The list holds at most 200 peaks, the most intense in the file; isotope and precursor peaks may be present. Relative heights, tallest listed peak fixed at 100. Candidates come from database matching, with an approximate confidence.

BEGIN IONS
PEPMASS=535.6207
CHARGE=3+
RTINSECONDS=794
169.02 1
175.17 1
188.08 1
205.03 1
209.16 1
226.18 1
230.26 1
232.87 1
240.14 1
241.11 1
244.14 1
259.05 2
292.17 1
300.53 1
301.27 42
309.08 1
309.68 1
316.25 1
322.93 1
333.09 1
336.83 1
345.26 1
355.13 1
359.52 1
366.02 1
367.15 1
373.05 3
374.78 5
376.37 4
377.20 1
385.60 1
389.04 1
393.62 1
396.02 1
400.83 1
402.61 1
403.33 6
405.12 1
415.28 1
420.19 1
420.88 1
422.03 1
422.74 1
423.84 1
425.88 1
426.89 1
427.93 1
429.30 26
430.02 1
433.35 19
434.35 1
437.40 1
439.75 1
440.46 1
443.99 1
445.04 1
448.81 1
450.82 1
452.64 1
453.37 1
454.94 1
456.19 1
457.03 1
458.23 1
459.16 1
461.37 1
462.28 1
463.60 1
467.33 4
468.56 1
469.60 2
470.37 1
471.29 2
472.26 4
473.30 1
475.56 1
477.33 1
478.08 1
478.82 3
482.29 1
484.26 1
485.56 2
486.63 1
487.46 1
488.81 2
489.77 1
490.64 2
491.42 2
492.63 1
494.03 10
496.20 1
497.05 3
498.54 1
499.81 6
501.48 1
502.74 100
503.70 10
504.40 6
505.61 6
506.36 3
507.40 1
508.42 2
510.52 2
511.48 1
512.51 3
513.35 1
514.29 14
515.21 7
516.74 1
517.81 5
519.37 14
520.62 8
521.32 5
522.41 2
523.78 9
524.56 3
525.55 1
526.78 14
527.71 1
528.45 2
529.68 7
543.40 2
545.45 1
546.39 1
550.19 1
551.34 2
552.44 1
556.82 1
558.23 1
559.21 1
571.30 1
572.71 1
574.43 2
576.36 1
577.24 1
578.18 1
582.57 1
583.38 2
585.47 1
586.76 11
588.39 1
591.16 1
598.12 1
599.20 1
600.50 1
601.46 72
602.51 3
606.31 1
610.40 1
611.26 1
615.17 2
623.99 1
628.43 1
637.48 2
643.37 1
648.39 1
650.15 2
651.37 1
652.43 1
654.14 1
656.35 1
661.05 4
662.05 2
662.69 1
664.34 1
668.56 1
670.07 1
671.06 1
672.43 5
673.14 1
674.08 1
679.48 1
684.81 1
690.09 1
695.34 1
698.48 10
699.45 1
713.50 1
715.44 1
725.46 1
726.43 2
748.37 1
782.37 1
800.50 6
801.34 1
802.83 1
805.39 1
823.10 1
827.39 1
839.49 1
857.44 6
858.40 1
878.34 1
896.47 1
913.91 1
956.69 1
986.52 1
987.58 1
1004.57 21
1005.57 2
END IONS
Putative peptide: [+229.1629]-GAGQEQGM[+15.9949]PAGK[+229.1629] (confidence 99%)
Elemental formula: C61[13C]8H115N17[15N]2O22S
Calculated monoisotopic mass: 1603.8394 Da
Precursor error: +0.6 ppm
Matched intensity: 56%
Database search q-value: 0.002
Source protein: Probable RNA-binding protein 19 (RBM19, Q9Y4C8)
Position in protein: 260-271
Organism: Homo sapiens
Neutral mass: 1603.840 Da
Labelled peaks:
376.37 → y1
433.35 → y2
504.40 → y3
601.46 → y4
301.27 → y4^2+
374.78 → y5^2+
403.33 → y6^2+
467.33 → y7^2+
543.40 → b4
672.43 → b5
800.50 → b6
857.44 → b7
429.30 → b7^2+
1004.57 → b8
502.74 → b8^2+
551.34 → b9^2+
586.76 → b10^2+
494.03 → b8-H2O^2+
377.20 → y1 isotope
434.35 → y2 isotope
602.51 → y4 isotope
801.34 → b6 isotope
858.40 → b7 isotope
1005.57 → b8 isotope

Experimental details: The sample derives from Homo sapiens. Experimental condition: run type: fraction series; strain: Jurkat; material: cells; health: T-cell acute lymphoblastic leukemia cell line; time: 4 hours; tmt channels: vehicle (DMSO) x3, ALV1 1 µM, ALV2 1 µM; fraction: 9. Proteins were digested with trypsin. Fragmentation was carried out by CID, with Orbitrap Fusion Lumos as the instrument. Fragment masses are of low resolution, good to about 0.5 m/z.